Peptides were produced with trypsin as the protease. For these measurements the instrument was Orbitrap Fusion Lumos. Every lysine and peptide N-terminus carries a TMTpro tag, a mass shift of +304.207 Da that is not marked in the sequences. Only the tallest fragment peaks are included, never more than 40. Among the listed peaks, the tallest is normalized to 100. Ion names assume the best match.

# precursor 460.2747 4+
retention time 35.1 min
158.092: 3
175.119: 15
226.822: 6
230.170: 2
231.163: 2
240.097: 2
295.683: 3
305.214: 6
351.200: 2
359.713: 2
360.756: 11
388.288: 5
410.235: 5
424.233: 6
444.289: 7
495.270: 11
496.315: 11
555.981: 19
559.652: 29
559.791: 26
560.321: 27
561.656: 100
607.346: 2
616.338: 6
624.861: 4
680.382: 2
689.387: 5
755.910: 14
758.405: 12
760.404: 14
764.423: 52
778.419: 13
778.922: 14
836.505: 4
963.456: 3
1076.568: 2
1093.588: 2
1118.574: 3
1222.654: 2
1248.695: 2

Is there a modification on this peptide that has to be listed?
No reportable modification.

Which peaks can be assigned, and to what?
y1 175.119, y3^2 360.756, y6^2 496.315, y8^2 624.861, y9^2 689.387, b1^2 231.163, b2^2 295.683, b3^2 359.713, b4^2 424.233, b6^2 495.270, b7 1118.574, b7^2 559.791, b8^2 616.338, y1-NH3 158.092, y9-H2O^2 680.382, b3-NH3^2 351.200, tag ion 305.214

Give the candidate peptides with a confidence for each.
REQEAAELKR (0.99)

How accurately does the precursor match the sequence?
The m/z should be 460.2739 in theory, so the error is +1.6 ppm.

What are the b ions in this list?
b1, b2, b3, b4, b6, b7 and b8.

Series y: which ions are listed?
y1, y3, y6, y8 and y9.